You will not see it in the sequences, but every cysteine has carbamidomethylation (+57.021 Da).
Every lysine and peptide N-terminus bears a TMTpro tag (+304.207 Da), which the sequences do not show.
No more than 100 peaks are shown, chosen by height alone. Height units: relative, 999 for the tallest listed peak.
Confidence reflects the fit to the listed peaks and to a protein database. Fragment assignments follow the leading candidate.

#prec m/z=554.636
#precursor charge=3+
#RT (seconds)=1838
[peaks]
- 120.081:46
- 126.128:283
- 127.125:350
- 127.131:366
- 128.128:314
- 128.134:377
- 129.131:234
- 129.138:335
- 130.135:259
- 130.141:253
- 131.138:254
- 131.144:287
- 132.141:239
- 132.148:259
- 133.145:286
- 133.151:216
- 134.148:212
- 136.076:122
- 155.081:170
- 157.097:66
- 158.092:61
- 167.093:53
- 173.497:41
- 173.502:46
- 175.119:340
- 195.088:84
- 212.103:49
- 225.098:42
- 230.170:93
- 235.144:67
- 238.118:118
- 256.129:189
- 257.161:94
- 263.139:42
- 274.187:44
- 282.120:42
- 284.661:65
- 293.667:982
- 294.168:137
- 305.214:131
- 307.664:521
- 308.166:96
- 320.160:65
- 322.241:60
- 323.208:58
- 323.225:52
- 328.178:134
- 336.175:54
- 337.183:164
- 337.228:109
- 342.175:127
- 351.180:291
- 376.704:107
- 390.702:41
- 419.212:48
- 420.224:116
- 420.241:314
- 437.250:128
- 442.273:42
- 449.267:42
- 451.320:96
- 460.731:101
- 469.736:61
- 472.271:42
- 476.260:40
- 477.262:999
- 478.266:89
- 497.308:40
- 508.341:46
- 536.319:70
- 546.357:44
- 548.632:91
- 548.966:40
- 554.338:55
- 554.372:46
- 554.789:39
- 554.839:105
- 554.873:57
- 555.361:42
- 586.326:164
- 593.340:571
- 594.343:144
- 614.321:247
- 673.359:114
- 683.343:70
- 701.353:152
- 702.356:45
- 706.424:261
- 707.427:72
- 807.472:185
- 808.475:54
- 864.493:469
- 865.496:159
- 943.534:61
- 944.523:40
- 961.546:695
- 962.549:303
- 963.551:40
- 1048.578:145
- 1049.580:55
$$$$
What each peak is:
- 477.262: b2
- 961.546: y9
- 593.340: y5
- 307.664: b3^2
- 864.493: y8
- 128.134: reporter ion
- 127.131: reporter ion
- 127.125: reporter ion
- 175.119: y1
- 129.138: reporter ion
- 128.128: reporter ion
- 420.241: b1
- 962.549: y9 isotope
- 351.180: b4^2
- 131.144: reporter ion
- 133.145: reporter ion
- 126.128: reporter ion
- 706.424: y6
- 130.135: reporter ion
- 132.148: reporter ion
- 131.138: reporter ion
- 130.141: reporter ion
- 614.321: b3
- 132.141: reporter ion
- 129.131: reporter ion
- 133.151: reporter ion
- 134.148: reporter ion
- 256.129: int(PGT)
- 807.472: y7
- 155.081: int(PG)
- 586.326: a3
- 865.496: y8 isotope
- 701.353: b4
- 1048.578: y10
- 594.343: y5 isotope
- 305.214: whole tag
- 437.250: y3
- 342.175: b4-H2O^2
- 136.076: imm(Y)
- 238.118: int(PGT-H2O)
- 420.224: y3-NH3
- 673.359: a4
- 308.166: b3^2 isotope
- 257.161: y2-NH3
- 548.632: precursor-H2O^3
- 478.266: b2 isotope
- 195.088: int(GH)
- 707.427: y6 isotope
- 536.319: y4
- 683.343: b4-H2O
- 235.144: int(VY-CO)
- 157.097: int(GV)
- 320.160: int(GVY)
- 469.736: b7-H2O^2
- 158.092: y1-NH3
- 943.534: y9-H2O
- 1049.580: y10 isotope
- 808.475: y7 isotope
- 167.093: int(GH-CO)
- 419.212: b6-H2O^2
- 702.356: b4 isotope
- 274.187: y2
- 263.139: int(VY)
- 225.098: int(HS)
- 449.267: a2
- 282.120: int(GHS)
- 472.271: y9-H2O^2
- 390.702: b5-H2O^2
- 548.966: precursor-H2O^3 isotope
- 944.523: y9-NH3
- 963.551: y9 2nd isotope
Interpretation: DGHSPGTLGVYVR
Confidence: 99%
Modifications: only the fixed ones
Theoretical neutral mass: 1660.8858 Da
Backbone bonds with an ion: 12 of 12
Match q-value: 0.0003
Protein: protein-tyrosine-phosphatase (Ptpru, F1MAG7)
Residues: 110-122
Organism: Rattus norvegicus

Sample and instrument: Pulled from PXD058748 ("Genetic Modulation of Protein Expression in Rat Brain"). The sample derives from Rattus norvegicus. Sample details: material: whole brain. Digestion of the proteins employed trypsin. The instrument was Orbitrap Fusion, and the fragmentation method was HCD.